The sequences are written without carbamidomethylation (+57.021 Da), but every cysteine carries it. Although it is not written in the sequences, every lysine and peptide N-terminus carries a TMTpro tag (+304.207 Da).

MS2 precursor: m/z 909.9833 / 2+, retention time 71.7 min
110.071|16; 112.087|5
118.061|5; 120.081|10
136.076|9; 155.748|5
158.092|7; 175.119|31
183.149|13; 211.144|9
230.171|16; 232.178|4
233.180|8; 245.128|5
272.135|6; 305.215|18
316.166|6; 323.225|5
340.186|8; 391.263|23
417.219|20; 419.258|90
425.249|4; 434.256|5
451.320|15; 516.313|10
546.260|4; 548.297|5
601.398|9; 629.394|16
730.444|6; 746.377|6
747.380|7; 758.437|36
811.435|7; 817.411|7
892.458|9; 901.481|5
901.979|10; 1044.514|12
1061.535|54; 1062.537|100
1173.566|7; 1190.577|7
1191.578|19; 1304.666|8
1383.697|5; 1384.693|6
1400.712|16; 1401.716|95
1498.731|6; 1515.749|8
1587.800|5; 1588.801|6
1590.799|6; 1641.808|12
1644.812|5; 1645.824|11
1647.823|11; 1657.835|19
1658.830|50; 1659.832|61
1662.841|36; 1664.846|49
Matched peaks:
- 175.12: y1 +R
- 417.22: y3 +QN
- 546.26: y4 +E
- 746.38: y6 +SL
- 817.41: y7 +A
- 1061.54: y9 +PF
- 1190.58: y10 +E
- 1400.71: y12 +PL
- 419.26: b1 +N
- 516.31: b2 +P
- 629.39: b3 +L
- 758.44: b4 +E
- 158.09: y1-NH3
- 272.14: y2-NH3
- 1044.51: y9-NH3
- 1383.70: y12-NH3
- 391.26: a1
- 601.40: a3
- 730.44: a4
- 901.48: p-NH3^2+
- 316.17: internal-PFA
- 340.19: internal-PLE
- 112.09: immonium R-NH3
- 120.08: immonium F
- 305.22: intact tag
- 901.98: p-NH3^2+ isotope
- 1384.69: y12-NH3 isotope
Proposed peptide: NPLEPFASLEQNR 0.99
Elemental formula: C74[13C]7H128N20[15N]2O25; Protein match: Protein Jade-1 (JADE1, Q6IE81); Location: 395-407; Taxon: Homo sapiens; Measured neutral mass: 1817.952 Da; Stretches of unproven order: P5-F6, S8-L9, Q11-N12

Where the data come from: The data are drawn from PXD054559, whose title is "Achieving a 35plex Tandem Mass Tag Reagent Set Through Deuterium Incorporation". The sample comes from Homo sapiens. Protein cleavage by trypsin. Peptides were fragmented with HCD.